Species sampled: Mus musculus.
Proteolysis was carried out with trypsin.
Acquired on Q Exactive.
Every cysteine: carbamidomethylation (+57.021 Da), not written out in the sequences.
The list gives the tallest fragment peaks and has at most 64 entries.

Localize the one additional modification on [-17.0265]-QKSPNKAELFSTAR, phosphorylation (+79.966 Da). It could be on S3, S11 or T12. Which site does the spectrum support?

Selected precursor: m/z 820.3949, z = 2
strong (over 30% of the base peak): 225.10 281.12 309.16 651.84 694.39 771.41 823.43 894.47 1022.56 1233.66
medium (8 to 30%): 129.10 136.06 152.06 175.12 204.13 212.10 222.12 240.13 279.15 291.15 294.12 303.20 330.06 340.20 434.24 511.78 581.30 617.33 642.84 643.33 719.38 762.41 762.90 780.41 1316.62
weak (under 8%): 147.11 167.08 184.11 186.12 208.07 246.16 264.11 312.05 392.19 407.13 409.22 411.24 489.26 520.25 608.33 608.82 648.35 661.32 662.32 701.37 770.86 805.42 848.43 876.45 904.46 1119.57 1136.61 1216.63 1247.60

Compatible with y7 at 823.43, y8 at 894.47 and y11 at 1233.66: S3. Not compatible: S11. The assignment to S3 agrees with y7 at 823.43, y8 at 894.47 and y11 at 1233.66, while the assignment to T12 does not. Result: site S3, [-17.0265]-QKS[+79.9663]PNKAELFSTAR.

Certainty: 0.99
Fragment matches: 175.12: y1, 184.11: int PN-CO, 212.10: int PN, 222.12: b2-H2O, 240.13: b2, 246.16: y2, 309.16: b3-H3PO4, 340.20: int PNK, 407.13: b3, 411.24: int PNKA, 434.24: y4, 511.78: y9^2, 520.25: b5-H3PO4, 581.30: y5, 608.33: y11-H2O^2, 608.82: y11-NH3^2, 617.33: y11^2, 648.35: b6-H3PO4, 651.84: y12-H3PO4^2, 694.39: y6, 719.38: b7-H3PO4, 771.41: prec-H3PO4^2, 805.42: y7-H2O, 823.43: y7, 848.43: b8-H3PO4, 876.45: y8-H2O, 894.47: y8, 1022.56: y9, 1119.57: y10-NH3, 1136.61: y10, 1216.63: y11-NH3, 1233.66: y11